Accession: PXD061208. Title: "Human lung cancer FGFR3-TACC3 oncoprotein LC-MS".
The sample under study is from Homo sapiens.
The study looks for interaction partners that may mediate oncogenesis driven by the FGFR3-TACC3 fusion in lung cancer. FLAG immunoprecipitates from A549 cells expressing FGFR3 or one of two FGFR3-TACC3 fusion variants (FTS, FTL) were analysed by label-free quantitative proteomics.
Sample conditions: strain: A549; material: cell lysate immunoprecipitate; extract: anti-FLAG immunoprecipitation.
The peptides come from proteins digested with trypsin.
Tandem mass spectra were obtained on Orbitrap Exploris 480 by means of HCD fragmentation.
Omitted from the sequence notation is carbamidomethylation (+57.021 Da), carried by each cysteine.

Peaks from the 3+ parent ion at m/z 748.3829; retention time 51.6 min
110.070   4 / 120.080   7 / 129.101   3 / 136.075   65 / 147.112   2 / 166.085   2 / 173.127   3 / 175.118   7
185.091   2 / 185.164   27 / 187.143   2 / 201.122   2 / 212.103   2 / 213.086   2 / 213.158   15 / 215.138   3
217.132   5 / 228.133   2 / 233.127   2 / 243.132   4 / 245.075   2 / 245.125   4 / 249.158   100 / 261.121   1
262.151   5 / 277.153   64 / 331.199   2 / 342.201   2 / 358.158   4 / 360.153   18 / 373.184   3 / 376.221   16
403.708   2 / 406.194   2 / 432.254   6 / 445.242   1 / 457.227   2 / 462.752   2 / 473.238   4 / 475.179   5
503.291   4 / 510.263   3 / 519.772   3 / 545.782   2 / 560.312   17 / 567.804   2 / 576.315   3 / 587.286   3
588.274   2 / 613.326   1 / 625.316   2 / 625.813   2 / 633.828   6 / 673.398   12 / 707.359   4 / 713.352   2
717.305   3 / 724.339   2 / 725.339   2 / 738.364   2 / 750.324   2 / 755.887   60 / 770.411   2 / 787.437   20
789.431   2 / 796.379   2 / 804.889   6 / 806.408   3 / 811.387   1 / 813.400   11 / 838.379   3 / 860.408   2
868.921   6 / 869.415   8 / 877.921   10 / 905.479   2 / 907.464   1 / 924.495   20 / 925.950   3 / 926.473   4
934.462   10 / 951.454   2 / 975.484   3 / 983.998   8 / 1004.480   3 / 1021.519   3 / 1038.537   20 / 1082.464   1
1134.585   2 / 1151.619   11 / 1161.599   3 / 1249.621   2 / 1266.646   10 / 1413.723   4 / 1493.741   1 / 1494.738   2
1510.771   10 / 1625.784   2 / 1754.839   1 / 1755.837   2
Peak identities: y1 +R at 175.118, y2 +S at 262.151, y4 +GL at 432.254, y5 +A at 503.291, y6 +G at 560.312, y7 +L at 673.398, y8 +N at 787.437, y9 +H at 924.495, y9++ at 462.752, y10 +N at 1038.537, y10++ at 519.772, y11 +L at 1151.619, y11++ at 576.315, y12 +D at 1266.646, y12++ at 633.828, y13 +F at 1413.723, y13++ at 707.359, y14 +P at 1510.771, y14++ at 755.887, y15 +D at 1625.784, y15++ at 813.400, y16 +E at 1754.839, y16++ at 877.921, y17++ +I at 934.462, y18++ +V at 983.998, b2 +YI at 277.153, b3 +V at 376.221, y2-NH3 at 245.125, y8-NH3 at 770.411, y9-NH3 at 907.464, y10-NH3 at 1021.519, y11-NH3 at 1134.585, y11-NH3++ at 567.804, y12-NH3 at 1249.621, y12-NH3++ at 625.316, y14-NH3 at 1493.741, y15-NH3++ at 804.889, y16-H2O++ at 868.921, y16-NH3++ at 869.415, y18-NH3++ at 975.484, b17-H2O++ at 925.950, a2 at 249.158, int(LS-CO) at 173.127, int(DP-CO) at 185.091, int(IV-CO) at 185.164, int(LS) at 201.122, int(DP) at 213.086, int(IV) at 213.158, int(IE-CO) at 215.138, int(LN) at 228.133, int(IE) at 243.132, int(ED) at 245.075, int(VIE) at 342.201, int(IED) at 358.158, int(DPF) at 360.153, int(VIED) at 457.227, int(PFDL) at 473.238, int(DPFD) at 475.179, int(PFDLNH) at 724.339, Imm-H at 110.070, Imm-F at 120.080, Imm-Y at 136.075, y12-NH3++ isotope at 625.813, y14-NH3 isotope at 1494.738, y16 isotope at 1755.837
Sequence: YIVIEDPFDLNHNLGAGLSR, 0.99
Calculated monoisotopic mass: 2242.1382 Da
Precursor mass error: -5.1 ppm
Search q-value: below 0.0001
Protein's organism: Homo sapiens
Measured neutral mass: 2242.127 Da